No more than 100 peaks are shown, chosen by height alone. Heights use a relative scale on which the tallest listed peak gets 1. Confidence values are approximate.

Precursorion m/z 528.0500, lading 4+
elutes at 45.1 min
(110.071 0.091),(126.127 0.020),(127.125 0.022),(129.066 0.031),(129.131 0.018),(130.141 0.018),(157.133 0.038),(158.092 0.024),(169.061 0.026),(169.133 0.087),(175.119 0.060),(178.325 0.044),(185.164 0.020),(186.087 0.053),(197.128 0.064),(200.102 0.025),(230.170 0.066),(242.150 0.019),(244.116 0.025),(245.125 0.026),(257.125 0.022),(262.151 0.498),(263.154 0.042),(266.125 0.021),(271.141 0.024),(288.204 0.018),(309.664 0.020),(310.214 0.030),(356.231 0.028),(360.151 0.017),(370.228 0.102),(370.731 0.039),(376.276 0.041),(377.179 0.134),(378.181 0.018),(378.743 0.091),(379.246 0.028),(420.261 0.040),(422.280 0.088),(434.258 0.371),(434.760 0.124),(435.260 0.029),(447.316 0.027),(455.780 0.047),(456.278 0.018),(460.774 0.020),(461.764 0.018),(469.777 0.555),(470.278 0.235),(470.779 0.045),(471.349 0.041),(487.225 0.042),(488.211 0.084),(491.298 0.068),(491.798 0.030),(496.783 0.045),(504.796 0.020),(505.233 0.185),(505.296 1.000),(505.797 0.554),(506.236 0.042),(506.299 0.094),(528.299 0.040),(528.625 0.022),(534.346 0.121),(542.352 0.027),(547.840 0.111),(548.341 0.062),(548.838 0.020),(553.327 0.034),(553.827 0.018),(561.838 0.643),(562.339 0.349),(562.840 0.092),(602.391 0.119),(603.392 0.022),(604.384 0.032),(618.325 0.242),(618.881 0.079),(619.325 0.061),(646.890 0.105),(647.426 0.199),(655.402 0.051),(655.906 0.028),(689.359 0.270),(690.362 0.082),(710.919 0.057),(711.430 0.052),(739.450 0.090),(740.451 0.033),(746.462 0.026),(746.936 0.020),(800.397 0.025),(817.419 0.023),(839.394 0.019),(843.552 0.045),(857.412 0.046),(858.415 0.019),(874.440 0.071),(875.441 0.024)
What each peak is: 505.296 is b7++ | 561.838 is b8++ | 469.777 is b6++ | 505.797 is b7++ isotope | 262.151 is y2 | 434.258 is b5++ | 562.339 is b8++ isotope | 689.359 is y6 | 618.325 is y5 | 470.278 is b6++ isotope | 505.233 is y4 | 377.179 is y3 | 434.760 is b5++ isotope | 602.391 is b3 | 646.890 is b10++ | 370.228 is b4++ | 506.299 is b7++ 2nd isotope | 562.840 is b8++ 2nd isotope | 110.071 is imm H | 739.450 is b4 | 488.211 is y4-NH3 | 690.362 is y6 isotope | 874.440 is y8 | 230.170 is intact tag | 619.325 is y5 isotope | 175.119 is y1 | 710.919 is b11++ | 186.087 is internal GQ | 857.412 is y8-NH3 | 496.783 is b7-NH3++ | 470.779 is b6++ 2nd isotope | 506.236 is y4 isotope | 487.225 is y4-H2O | 263.154 is y2 isotope | 471.349 is b2 | 370.731 is b4++ isotope | 553.327 is b8-NH3++ | 740.451 is b4 isotope | 435.260 is b5++ 2nd isotope | 245.125 is y2-NH3 | 244.116 is y4-H2O++ | 800.397 is y7-NH3 | 200.102 is internal QA | 271.141 is internal QAA | 158.092 is y1-NH3 | 875.441 is y8 isotope | 817.419 is y7 | 127.125 is reporter ion | 603.392 is b3 isotope | 257.125 is internal GQA | 266.125 is internal HQ | 126.127 is reporter ion | 309.664 is y5++ | 460.774 is b6-H2O++ | 858.415 is y8-NH3 isotope | 242.150 is internal LQ | 130.141 is reporter ion | 378.181 is y3 isotope | 129.131 is reporter ion | 553.827 is b8-NH3++ isotope | 360.151 is y3-NH3
Best hit: [TMT6plex]-KLMHQAALLGQALQDSR (moderate); K[TMT6plex]LMHQAALLGQALQDSR (very low)
The fragments leave the site open.
Protein match: Thioredoxin reductase 1, cytoplasmic (TXNRD1, Q16881); Protein positions: 218-234; Precursor neutral mass: 2108.171 Da

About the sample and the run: The analysed material came from Homo sapiens. Experimental condition: material: cultured cells. Proteolysis was carried out with trypsin. Spectra were recorded on Orbitrap Fusion Lumos using HCD fragmentation.